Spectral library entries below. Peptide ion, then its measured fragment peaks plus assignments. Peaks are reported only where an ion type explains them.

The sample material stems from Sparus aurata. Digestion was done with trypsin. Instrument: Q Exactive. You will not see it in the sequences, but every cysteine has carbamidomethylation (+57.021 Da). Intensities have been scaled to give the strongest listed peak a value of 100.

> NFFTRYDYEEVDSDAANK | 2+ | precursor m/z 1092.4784
#1 187.071   20 <int DA>
#2 234.124   34 <a(2)+>
#3 244.129   45 <y(2)-NH3+>
#4 261.155   100 <y(2)+>
#5 262.119   20 <b(2)+>
#6 332.192   75 <y(3)+>
#7 389.129   24 <int DSDA>
#8 403.229   66 <y(4)+>
#9 518.257   22 <y(5)+>
#10 605.289   65 <y(6)+>
#11 683.289   26 <b(10)++>
#12 720.315   36 <y(7)+>
#13 944.423   97 <b(7)+>
#14 1107.481   36 <b(8)+>
#15 1108.489   37 <b(8)+ isotope>
#16 1236.528   41 <b(9)+>
#17 1365.574   66 <b(10)+>
#18 1366.577   87 <b(10)+ isotope>
#19 1464.630   37 <b(11)+>
#20 1465.638   41 <b(11)+ isotope>
#21 1579.671   68 <b(12)+>
#22 1781.737   95 <b(14)+>
#23 1852.772   28 <b(15)+>
#24 1895.808   38 <a(16)+>
#25 1923.799   81 <b(16)+>
Assignment confidence: 0.99

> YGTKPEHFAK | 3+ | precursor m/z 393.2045
#1 84.045   5 <imm. E-H2O>
#2 84.082   29 <imm. K-NH3>
#3 101.108   1 <imm. K>
#4 102.056   1 <imm. E>
#5 110.072   11 <imm. H>
#6 120.081   100 <imm. F>
#7 129.103   51 <y(1)-H2O+>
#8 130.087   10 <y(1)-NH3+>
#9 131.082   2 <int GT-CO>
#10 136.076   69 <imm. Y>
#11 141.066   1 <int GT-H2O>
#12 147.113   15 <y(1)+>
#13 159.077   2 <int GT>
#14 193.098   2 <a(2)+>
#15 199.108   2 <int PE-CO>
#16 200.139   1 <y(2)-H2O+>
#17 201.124   1 <y(2)-NH3+>
#18 212.140   2 <int TK-H2O>
#19 218.150   4 <y(2)+>
#20 221.093   2 <b(2)+>
#21 227.103   1 <int PE>
#22 230.150   3 <int TK>
#23 285.136   3 <int HF>
#24 356.175   1 <y(6)-NH3++>
#25 364.162   3 <int PEH>
#26 364.692   3 <y(6)++>
#27 365.218   4 <y(3)+>
#28 420.227   1 <y(7)-NH3++>
#29 428.740   2 <y(7)++>
#30 498.769   1 <y(9)-H2O++>
#31 502.278   4 <y(4)+>
#32 507.774   3 <y(9)++>
#33 511.233   3 <int PEHF>
#34 582.269   4 <int PEHFA>
#35 710.365   2 <y(6)-H2O+>
#36 728.374   16 <y(6)+>
Assignment confidence: 0.99